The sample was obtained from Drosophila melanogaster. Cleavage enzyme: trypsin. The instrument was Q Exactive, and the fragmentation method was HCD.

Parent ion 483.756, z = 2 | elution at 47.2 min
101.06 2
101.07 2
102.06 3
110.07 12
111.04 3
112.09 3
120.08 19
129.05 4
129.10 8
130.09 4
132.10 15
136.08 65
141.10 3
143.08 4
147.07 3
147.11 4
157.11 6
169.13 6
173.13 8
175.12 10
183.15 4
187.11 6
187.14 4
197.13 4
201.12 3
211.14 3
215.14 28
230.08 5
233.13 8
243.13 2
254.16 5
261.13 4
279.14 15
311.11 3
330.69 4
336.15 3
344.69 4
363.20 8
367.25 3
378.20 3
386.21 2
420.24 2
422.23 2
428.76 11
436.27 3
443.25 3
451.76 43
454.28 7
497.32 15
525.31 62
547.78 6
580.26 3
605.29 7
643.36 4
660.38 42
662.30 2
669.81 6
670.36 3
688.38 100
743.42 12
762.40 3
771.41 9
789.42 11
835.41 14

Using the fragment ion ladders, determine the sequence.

From precursor m/z 483.756 and charge 2+, the neutral mass comes to 965.497 Da.

b ladder, starting at 1.007 for a proton, read from the N-terminus:
b2 254.16: +253.15 = possibly P + R (order not shown)
b3 367.25: +113.09 = L/I
b4 454.28: +87.03 = S
b5 525.31: +71.03 = A
b6 688.38: +163.07 = Y
b7 835.41: +147.03 = M(+15.99)
From the end of the b ladder to the whole peptide (MH+, less water): 113.08 = L/I

From these steps alone: [253.15 Da]LSAYM(+15.99)L. Mass does not tell L from I, so L stands for either.

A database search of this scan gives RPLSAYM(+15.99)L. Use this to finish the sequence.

Gap 253.15 -> RP (253.154)
The whole peptide comes to 965.500 Da, against 965.497 measured.

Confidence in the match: confident, 99%
Fragment ions: 112.09: imm R-17, 132.10: y(1), 136.08: imm Y, 173.13: LS-28 internal, 183.15: PL-28 internal, 201.12: LS internal, 211.14: PL internal, 215.14: y(2)-64, 254.16: b(2), 261.13: y(2)-18, 279.14: y(2), 311.11: YM(+15.99) internal, 344.69: b(6)(2+), 367.25: b(3), 378.20: y(3)-64, 436.27: b(4)-18, 451.76: parent-64(2+), 454.28: b(4), 497.32: a(5), 525.31: b(5), 660.38: a(6), 670.36: b(6)-18, 688.38: b(6), 771.41: b(7)-64, 835.41: b(7)